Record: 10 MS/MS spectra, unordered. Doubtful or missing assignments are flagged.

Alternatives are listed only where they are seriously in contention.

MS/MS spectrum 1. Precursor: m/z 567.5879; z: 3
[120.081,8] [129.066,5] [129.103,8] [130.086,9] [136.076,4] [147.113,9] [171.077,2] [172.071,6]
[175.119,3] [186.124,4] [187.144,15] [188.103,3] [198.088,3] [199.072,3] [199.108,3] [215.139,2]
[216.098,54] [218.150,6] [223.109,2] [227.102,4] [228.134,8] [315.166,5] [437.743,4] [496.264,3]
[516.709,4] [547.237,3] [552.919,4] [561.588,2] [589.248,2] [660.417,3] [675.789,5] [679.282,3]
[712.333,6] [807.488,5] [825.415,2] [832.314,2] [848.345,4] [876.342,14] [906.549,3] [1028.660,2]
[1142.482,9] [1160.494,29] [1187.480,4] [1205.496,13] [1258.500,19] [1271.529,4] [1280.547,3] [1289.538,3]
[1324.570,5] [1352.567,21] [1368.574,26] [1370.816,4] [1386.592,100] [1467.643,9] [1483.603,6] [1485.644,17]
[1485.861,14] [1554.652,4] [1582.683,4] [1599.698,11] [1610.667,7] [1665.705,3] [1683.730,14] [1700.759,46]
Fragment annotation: y1+ = 147.113, y2+ = 218.150, y4+ = 496.264, y6+ = 712.333, y7+ = 825.415, y11+ = 1289.538, y12+ = 1386.592, y14+ = 1599.698, b2+ = 216.098, b3+ = 315.166, b8+ = 876.342, b11+ = 1205.496, b12+ = 1352.567, b13+ = 1483.603, b14+ = 1554.652, y1-H2O+ = 129.103, y1-NH3+ = 130.086, y11-H2O+ = 1271.529, y12-H2O+ = 1368.574, y13-H2O+ = 1467.643, y14-NH3+ = 1582.683, b2-H2O+ = 198.088, b2-NH3+ = 199.072, b11-H2O+ = 1187.480, a2+ = 188.103, a8+ = 848.345, a12+ = 1324.570, prec-H2O+++ = 561.588, prec+ = 1700.759, Imm-F = 120.081
Shortlist:
1. TNVPEPAELSEFMAK with a calcium ion in place of two protons (+37.947 Da); the site is not settled	highly likely, 90%

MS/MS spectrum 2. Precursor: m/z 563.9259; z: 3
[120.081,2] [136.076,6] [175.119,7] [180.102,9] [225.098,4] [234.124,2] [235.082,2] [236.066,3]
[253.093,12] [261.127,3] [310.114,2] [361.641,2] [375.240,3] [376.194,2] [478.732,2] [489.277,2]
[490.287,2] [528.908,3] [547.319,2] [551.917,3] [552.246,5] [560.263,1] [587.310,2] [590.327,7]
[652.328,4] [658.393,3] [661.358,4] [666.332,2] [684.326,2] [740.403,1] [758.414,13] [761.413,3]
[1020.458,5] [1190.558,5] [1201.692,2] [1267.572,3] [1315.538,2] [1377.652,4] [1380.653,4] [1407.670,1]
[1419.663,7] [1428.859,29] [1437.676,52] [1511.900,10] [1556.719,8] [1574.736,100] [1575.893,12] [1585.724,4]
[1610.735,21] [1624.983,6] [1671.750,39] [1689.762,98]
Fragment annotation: y1+ = 175.119, y11+ = 1267.572, y12+ = 1380.653, y13+ = 1437.676, y14+ = 1574.736, b2+ = 253.093, b3+ = 310.114, b12+ = 1315.538, y6-NH3++ = 361.641, y13-H2O+ = 1419.663, y14-H2O+ = 1556.719, b2-H2O+ = 235.082, a2+ = 225.098, prec+ = 1689.762, Imm-F = 120.081
Shortlist:
1. DHGINFIGPNPDSIR, carrying a calcium ion in place of two protons (+37.947 Da) at an undetermined site	about even, 40%

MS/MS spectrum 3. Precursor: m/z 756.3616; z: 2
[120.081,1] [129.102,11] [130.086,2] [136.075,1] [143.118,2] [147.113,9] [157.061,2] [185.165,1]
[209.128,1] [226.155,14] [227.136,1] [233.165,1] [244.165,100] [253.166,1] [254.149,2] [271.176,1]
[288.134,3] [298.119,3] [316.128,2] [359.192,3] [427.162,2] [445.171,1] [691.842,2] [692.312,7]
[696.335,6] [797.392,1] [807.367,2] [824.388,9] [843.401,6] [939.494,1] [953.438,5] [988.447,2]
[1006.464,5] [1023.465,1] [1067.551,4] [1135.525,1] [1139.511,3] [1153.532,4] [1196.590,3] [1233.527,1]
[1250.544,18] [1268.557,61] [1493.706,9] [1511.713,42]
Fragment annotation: y1+ = 147.113, y2+ = 244.165, y3+ = 359.192, y7+ = 939.494, y8+ = 1067.551, y9+ = 1196.590, y10++ = 691.842, b2+ = 316.128, b3+ = 445.171, b6+ = 843.401, b7+ = 1006.464, b8+ = 1153.532, b9+ = 1268.557, y1-H2O+ = 129.102, y1-NH3+ = 130.086, y2-H2O+ = 226.155, y2-NH3+ = 227.136, b2-H2O+ = 298.119, b3-H2O+ = 427.162, b7-H2O+ = 988.447, b8-H2O+ = 1135.525, b9-H2O+ = 1250.544, a2+ = 288.134, prec+ = 1511.713, internal-QK[+14.0157] = 271.176, Imm-F = 120.081, Imm-Y = 136.075
Shortlist:
1. EWEQK[+14.0157]QYFDPK	highly likely, 90%
Elemental formula: C71H98N16O21 | Monoisotopic mass: 1510.7092 Da

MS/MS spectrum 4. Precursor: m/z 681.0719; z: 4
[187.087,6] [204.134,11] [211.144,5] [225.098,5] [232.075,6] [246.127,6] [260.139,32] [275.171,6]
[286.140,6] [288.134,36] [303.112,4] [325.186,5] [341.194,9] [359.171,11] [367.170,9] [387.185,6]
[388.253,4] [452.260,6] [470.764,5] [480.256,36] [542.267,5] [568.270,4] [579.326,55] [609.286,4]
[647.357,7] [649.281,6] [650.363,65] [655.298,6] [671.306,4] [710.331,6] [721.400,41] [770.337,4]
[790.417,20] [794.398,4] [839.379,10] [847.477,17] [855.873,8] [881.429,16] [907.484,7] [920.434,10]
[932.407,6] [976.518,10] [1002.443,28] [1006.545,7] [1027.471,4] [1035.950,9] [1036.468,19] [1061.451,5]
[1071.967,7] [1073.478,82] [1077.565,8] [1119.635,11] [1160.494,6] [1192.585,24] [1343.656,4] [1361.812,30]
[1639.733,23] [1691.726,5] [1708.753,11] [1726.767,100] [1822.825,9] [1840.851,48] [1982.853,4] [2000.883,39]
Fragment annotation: y2+ = 204.134, y3+ = 341.194, y5+ = 542.267, y6+ = 671.306, y9+ = 1073.478, y10+ = 1160.494, y11++ = 649.281, y13++ = 770.337, y16+ = 1840.851, y17+ = 2000.883, y18++ = 1036.468, y19++ = 1071.967, b2+ = 225.098, b4+ = 367.170, b5+ = 480.256, b6+ = 579.326, b7+ = 650.363, b8+ = 721.400, b9+ = 881.429, y15-NH3++ = 855.873, y16-H2O+ = 1822.825, y17-H2O+ = 1982.853, a5+ = 452.260, internal-AC[+57.0215] = 232.075, internal-TW-CO = 260.139, internal-TW = 288.134, internal-AAC[+57.0215] = 303.112
Shortlist:
1. HSAALVAAC[+57.0215]ISTIEHSTWN[+0.9840]ESNHGK	highly likely, 90%
Elemental formula: C115H177N35O40S | Monoisotopic mass: 2720.2613 Da

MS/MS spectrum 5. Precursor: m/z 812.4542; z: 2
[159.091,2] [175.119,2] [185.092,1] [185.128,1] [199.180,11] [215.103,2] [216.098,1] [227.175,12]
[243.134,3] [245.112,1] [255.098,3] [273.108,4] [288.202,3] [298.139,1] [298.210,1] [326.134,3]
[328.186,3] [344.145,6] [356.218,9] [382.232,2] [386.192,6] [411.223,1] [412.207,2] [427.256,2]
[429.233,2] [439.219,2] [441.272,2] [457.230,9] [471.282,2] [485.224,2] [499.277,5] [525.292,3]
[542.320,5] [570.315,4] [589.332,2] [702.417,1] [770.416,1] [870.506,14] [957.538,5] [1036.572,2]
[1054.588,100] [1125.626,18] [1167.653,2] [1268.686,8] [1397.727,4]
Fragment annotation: y1+ = 175.119, y2+ = 288.202, y5+ = 589.332, y6+ = 702.417, y8+ = 870.506, y9+ = 957.538, y10+ = 1054.588, y11+ = 1125.626, y12+ = 1268.686, y13+ = 1397.727, b2+ = 227.175, b3+ = 356.218, b4+ = 499.277, b5+ = 570.315, y10-H2O+ = 1036.572, a2+ = 199.180, a4+ = 471.282, a5+ = 542.320, internal-PS = 185.092, internal-AL = 185.128, internal-E[+14.0157]A = 215.103, internal-LE = 243.134, internal-EE[+14.0157]-CO = 245.112, internal-EE[+14.0157]-H2O = 255.098, internal-EE[+14.0157] = 273.108, internal-EE[+14.0157]A-H2O = 326.134, internal-EE[+14.0157]A = 344.145, internal-LEE[+14.0157] = 386.192, internal-LEE[+14.0157]A = 457.230
Shortlist:
1. LLEE[+14.0157]APSPALTAELR	highly likely, 90%
Elemental formula: C72H122N18O24 | Monoisotopic mass: 1622.8879 Da

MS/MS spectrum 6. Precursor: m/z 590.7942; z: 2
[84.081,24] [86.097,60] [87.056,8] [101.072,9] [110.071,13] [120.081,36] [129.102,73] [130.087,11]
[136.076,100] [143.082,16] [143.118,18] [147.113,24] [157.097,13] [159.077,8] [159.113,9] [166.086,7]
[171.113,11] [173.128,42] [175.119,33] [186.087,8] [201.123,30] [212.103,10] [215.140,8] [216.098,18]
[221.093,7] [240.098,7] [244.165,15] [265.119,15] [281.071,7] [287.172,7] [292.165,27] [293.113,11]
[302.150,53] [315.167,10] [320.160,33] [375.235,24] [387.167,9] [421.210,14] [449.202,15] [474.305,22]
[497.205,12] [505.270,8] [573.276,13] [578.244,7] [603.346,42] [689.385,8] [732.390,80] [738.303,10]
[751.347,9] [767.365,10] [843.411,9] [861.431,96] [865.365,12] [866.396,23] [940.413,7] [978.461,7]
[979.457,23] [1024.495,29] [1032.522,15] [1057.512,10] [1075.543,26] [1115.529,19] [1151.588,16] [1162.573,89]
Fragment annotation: y1+ = 175.119, y3+ = 375.235, y4+ = 474.305, y5+ = 603.346, y6+ = 732.390, y7+ = 861.431, y8+ = 1024.495, b1+ = 157.097, b2+ = 320.160, b3+ = 449.202, b4+ = 578.244, b2-H2O+ = 302.150, a1+ = 129.102, a2+ = 292.165, a3+ = 421.210, internal-SL-CO = 173.128, internal-SL = 201.123, internal-YE-CO = 265.119, internal-YE = 293.113, Imm-K-NH3 = 84.081, Imm-L/I = 86.097, Imm-Y = 136.076
Shortlist:
1. [+27.9949]-KYEEEVSLR	about even, 55%
2. K[+27.9949]YEEEVSLR	less likely, 35%
The fragments leave the site open.

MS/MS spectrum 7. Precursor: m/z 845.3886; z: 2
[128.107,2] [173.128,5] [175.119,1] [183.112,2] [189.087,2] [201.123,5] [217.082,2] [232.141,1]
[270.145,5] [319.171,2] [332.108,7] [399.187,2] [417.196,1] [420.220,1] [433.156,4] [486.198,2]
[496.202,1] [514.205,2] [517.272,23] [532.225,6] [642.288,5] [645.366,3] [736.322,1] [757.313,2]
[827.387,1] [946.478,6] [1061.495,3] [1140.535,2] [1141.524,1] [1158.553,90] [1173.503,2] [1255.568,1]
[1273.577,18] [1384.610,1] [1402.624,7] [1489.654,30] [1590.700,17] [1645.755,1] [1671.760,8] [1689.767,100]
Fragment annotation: y1+ = 175.119, y2+ = 232.141, y3+ = 319.171, y4+ = 420.220, y5+ = 517.272, y6+ = 645.366, y9+ = 946.478, y10+ = 1061.495, y11+ = 1158.553, y12+ = 1273.577, y13+ = 1402.624, y14+ = 1489.654, y15+ = 1590.700, b2+ = 201.123, b4+ = 417.196, b5+ = 532.225, b11+ = 1173.503, y11-H2O+ = 1140.535, y11-NH3+ = 1141.524, y12-H2O+ = 1255.568, y13-H2O+ = 1384.610, y14-H2O++ = 736.322, b2-H2O+ = 183.112, b3-H2O+ = 270.145, b4-H2O+ = 399.187, a2+ = 173.128, prec+ = 1689.767, internal-TS = 189.087, internal-SE = 217.082, internal-SED = 332.108, internal-TSED = 433.156, internal-PDD[-18.0106]GFK = 642.288
Shortlist:
1. VTSEDPDD[-18.0106]GFKPTSGR	more likely than not, 80%

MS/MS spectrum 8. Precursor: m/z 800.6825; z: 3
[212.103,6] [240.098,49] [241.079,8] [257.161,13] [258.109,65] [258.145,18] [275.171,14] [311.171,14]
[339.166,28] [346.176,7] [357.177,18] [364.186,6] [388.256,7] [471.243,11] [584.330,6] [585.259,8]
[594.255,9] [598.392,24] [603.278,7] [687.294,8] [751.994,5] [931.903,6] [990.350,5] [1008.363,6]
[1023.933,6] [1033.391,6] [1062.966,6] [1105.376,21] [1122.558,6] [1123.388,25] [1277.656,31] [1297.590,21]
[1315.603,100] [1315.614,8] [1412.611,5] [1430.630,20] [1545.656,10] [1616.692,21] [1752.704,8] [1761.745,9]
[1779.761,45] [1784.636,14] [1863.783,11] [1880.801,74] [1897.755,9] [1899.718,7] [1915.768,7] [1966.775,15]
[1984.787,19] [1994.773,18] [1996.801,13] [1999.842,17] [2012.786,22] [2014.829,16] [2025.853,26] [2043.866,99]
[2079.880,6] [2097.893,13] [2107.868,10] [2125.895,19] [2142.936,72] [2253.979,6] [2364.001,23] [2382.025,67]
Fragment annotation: y2+ = 275.171, y3+ = 388.256, y5+ = 598.392, y11+ = 1277.656, y12+ = 1430.630, y13+ = 1545.656, y14+ = 1616.692, y15+ = 1779.761, y16+ = 1880.801, y17+ = 2043.866, y18+ = 2142.936, b2+ = 258.109, b3+ = 357.177, b9+ = 1123.388, b16+ = 1899.718, b17+ = 2012.786, y2-H2O+ = 257.161, y2-NH3+ = 258.145, y12-H2O+ = 1412.611, y15-H2O+ = 1761.745, y16-NH3+ = 1863.783, y16-H2O++ = 931.903, y17-H2O+ = 2025.853, y18-H2O++ = 1062.966, y19-NH3+ = 2253.979, b2-H2O+ = 240.098, b2-NH3+ = 241.079, b3-H2O+ = 339.166, b5-H2O+ = 603.278, b9-H2O+ = 1105.376, b15-H2O+ = 1784.636, b17-H2O+ = 1994.773, b18-H2O+ = 2107.868, a17+ = 1984.787, internal-VYT-H2O = 346.176, internal-VYT = 364.186
Shortlist:
1. EQVYTYADDPC[+57.0215]SATYPLIQK plus a calcium ion in place of two protons (+37.947 Da), site not determined	highly likely, 90%

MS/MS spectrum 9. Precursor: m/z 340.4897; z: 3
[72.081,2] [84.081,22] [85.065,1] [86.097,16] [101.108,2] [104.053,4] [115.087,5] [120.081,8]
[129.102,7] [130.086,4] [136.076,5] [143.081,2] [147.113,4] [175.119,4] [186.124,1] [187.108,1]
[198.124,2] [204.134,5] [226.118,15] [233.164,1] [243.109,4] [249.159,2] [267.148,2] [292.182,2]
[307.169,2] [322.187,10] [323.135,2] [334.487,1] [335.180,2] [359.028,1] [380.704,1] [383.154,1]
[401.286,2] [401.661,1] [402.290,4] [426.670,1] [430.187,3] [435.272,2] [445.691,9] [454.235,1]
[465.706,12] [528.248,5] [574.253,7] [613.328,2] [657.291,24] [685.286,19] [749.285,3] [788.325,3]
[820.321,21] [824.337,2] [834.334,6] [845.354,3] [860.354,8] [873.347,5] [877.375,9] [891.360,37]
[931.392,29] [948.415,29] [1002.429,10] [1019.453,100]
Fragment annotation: y1+ = 147.113, y2+ = 204.134, y7+ = 877.375, y8+ = 948.415, b2+ = 143.081, b6+ = 685.286, b8+ = 873.347, y1-H2O+ = 129.102, y1-NH3+ = 130.086, y2-H2O+ = 186.124, y2-NH3+ = 187.108, y7-NH3+ = 860.354, y7-H2O++ = 430.187, y8-NH3+ = 931.392, y8-H2O++ = 465.706, a2+ = 115.087, a6+ = 657.291, a8+ = 845.354, prec-H2O+++ = 334.487, prec+ = 1019.453, Imm-V = 72.081, Imm-K-NH3 = 84.081, Imm-L/I = 86.097, Imm-K = 101.108, Imm-M = 104.053, Imm-Y = 136.076
Shortlist:
1. AAVYLEMGK plus a calcium ion in place of two protons (+37.947 Da), site not determined	highly likely, 90%

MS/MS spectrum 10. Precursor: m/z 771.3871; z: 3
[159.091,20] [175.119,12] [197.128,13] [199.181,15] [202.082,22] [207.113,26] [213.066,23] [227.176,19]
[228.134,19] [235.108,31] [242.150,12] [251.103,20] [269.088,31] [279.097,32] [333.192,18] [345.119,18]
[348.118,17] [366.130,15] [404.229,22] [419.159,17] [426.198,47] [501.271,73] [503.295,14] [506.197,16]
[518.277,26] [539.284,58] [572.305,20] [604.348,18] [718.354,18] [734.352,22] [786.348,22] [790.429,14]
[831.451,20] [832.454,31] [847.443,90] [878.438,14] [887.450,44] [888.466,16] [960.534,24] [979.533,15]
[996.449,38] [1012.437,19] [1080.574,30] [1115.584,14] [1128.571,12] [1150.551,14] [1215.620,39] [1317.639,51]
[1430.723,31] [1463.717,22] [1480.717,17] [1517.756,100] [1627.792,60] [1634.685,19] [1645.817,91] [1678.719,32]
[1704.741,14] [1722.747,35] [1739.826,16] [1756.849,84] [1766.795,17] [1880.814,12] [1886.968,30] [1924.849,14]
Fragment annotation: y10+ = 1115.584, y12+ = 1317.639, y13+ = 1430.723, y14+ = 1517.756, y15+ = 1645.817, y16++ = 887.450, y17+ = 1886.968, b2+ = 242.150, b4+ = 426.198, b5+ = 539.284, y15-H2O+ = 1627.792, y16-NH3+ = 1756.849, y16-H2O++ = 878.438
Shortlist:
1. QISN[-17.0265]LQQSISDAEQRGENALK	less likely, 25%
2. QISNLQ[-17.0265]QSISDAEQRGENALK	less likely, 10%
The fragments leave the site open.

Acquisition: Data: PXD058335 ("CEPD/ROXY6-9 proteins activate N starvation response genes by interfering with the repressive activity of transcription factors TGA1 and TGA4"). The specimen is from Arabidopsis thaliana. The peptides result from digestion with trypsin. Instrument | Q Exactive HF. Note that fragments of known charge are reported as if singly charged.